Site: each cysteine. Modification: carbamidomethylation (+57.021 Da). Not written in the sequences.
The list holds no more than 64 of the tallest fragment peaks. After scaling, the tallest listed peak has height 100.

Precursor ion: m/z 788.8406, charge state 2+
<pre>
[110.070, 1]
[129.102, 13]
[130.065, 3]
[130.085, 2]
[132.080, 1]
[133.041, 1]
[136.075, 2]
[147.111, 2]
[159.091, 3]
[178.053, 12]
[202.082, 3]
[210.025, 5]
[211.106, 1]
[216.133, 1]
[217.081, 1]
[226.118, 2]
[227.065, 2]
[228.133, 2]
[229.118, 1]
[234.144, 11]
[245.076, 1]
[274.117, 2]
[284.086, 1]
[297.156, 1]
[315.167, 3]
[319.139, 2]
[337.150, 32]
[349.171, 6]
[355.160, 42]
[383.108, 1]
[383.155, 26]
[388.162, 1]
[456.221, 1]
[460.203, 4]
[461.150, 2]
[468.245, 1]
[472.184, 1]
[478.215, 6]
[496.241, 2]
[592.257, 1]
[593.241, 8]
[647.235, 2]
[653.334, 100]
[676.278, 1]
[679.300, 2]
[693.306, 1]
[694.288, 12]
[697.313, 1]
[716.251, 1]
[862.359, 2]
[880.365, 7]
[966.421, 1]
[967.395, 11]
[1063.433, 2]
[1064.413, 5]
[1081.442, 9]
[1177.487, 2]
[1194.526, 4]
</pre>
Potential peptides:
* LSPSQDHDSSDSSSK (strong, 90%)
Calculated mass: 1575.6649 Da | Bond coverage: 5 of 14 | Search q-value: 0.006 | From protein: Striated muscle-specific serine/threonine-protein kinase (Speg, Q62407) | Position in protein: 857-871 | Taxon: Mus musculus | Neutral mass: 1575.667 Da | Order not shown by the fragments: L1-Q5, D6-D8, S10-S13
Matched peaks: 110.070: imm. H; 129.102: y1-H2O; 130.085: y1-NH3; 147.111: y1; 216.133: y2-H2O; 234.144: y2; 496.241: b5-NH3; 592.257: y6-H2O; 593.241: y6-NH3; 679.300: y7-H2O; 697.313: y7; 862.359: b8-H2O; 880.365: b8; 967.395: b9; 1064.413: y10

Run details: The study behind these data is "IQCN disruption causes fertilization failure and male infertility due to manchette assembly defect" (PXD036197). The sample material stems from Mus musculus. Sample details: strain: C57BL/6J; material: testis; time: 8 weeks of age; extract: calmodulin immunoprecipitation eluate. The proteins underwent trypsin digestion. These spectra were measured on Q Exactive HF. Where isotope peaks gave a fragment's charge, it was converted to its singly charged m/z.